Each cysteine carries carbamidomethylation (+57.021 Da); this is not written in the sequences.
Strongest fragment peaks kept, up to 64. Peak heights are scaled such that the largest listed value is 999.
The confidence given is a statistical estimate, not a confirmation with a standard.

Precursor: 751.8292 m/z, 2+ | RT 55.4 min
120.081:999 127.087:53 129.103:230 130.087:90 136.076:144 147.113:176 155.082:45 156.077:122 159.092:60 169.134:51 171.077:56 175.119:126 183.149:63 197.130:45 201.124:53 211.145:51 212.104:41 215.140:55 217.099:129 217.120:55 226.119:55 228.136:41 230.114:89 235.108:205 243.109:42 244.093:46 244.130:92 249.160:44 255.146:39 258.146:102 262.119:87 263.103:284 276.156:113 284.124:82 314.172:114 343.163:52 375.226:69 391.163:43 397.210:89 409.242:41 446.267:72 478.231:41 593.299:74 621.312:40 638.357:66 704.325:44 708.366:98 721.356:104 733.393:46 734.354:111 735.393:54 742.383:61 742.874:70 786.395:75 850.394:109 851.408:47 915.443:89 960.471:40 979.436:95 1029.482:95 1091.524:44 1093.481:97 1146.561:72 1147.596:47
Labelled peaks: nothing assigned
Leading candidate: unassigned
Neutral mass: 1501.644 Da

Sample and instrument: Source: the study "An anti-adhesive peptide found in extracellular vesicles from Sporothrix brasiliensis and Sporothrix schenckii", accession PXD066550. The sample was taken from Sporothrix sp. Digestion enzyme: trypsin. Data were collected with HCD fragmentation on Orbitrap Exploris 480.